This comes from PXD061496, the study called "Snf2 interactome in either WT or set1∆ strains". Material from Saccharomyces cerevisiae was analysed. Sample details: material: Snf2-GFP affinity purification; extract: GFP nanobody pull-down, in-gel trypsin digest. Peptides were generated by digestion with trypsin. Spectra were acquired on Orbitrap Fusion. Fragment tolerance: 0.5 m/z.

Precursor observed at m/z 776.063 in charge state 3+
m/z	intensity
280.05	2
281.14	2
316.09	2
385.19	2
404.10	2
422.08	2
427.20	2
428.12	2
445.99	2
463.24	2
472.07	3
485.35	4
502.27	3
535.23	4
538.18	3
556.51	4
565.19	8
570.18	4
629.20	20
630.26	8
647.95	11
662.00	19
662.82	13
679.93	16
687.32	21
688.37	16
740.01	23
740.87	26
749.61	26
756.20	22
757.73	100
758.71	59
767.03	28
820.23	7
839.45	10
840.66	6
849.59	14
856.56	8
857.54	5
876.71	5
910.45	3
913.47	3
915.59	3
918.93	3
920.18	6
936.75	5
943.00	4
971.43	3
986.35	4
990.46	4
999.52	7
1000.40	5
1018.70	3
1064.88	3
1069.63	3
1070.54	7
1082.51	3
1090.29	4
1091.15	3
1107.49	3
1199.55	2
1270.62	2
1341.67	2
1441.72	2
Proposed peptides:
  SLNSNININVNNNN(+0.98)IGQQQVK [0.20]
  SLNSNIN(+0.98)INVNNNNIGQQQVK [0.20]
  SLNSNININ(+0.98)VNNNNIGQQQVK [0.15]
  SLN(+0.98)SNININVNNNNIGQQQVK [0.10]
Neutral mass: 2325.167 Da
Matched peaks (best match): 502.27 [y4] | 687.32 [y6 +GQ] | 915.59 [y8 +N(+0.98)I] | 849.59 [y15++] | 856.56 [b8] | 1069.63 [b10 +NV] | 535.23 [b10++] | 839.45 [b8-NH3] | 629.20 [b6 or y11++] | 857.54 [b8 isotope]